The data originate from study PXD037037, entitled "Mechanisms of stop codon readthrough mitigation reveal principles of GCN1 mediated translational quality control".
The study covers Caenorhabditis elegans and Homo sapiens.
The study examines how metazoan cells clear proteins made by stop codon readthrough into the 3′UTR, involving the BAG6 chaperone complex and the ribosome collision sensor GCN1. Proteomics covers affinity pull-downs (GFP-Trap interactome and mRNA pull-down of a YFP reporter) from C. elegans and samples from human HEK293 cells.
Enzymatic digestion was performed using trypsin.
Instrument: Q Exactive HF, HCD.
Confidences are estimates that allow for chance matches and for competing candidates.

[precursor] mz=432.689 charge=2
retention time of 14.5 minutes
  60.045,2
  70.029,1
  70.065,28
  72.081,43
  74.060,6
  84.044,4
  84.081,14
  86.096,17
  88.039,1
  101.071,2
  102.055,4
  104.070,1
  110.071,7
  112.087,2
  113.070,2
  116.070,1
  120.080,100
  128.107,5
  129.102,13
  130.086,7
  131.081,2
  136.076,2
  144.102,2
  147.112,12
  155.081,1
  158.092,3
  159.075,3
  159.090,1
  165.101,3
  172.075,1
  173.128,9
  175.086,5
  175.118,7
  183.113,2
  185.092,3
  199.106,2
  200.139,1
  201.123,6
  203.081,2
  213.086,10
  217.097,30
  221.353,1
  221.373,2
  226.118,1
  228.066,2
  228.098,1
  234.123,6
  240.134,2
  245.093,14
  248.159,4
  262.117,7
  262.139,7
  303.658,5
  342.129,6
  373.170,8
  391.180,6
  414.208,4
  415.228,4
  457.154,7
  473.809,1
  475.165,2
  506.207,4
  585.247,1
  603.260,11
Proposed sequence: FNPDEDK, 99%
PTMs: none
Formula: C37H53N9O15
Explained intensity: 57%
Protein: Pre-mRNA-processing factor 17 (CDC40, O60508)
Position in protein: 381-387
Residues the ladder does not order: F1-N2
Matched peaks: 70.065 (immonium P), 84.044 (immonium E-H2O), 84.081 (immonium K-NH3), 88.039 (immonium D), 102.055 (immonium E), 120.080 (immonium F), 129.102 (y1-H2O), 130.086 (y1-NH3), 147.112 (y1), 185.092 (int. PD-CO), 213.086 (int. PD), 234.123 (a2), 245.093 (b2-NH3), 262.117 (b2), 262.139 (y2), 342.129 (int. PDE), 373.170 (y3-H2O), 391.180 (y3), 457.154 (int. PDED), 506.207 (y4), 585.247 (y5-H2O), 603.260 (y5)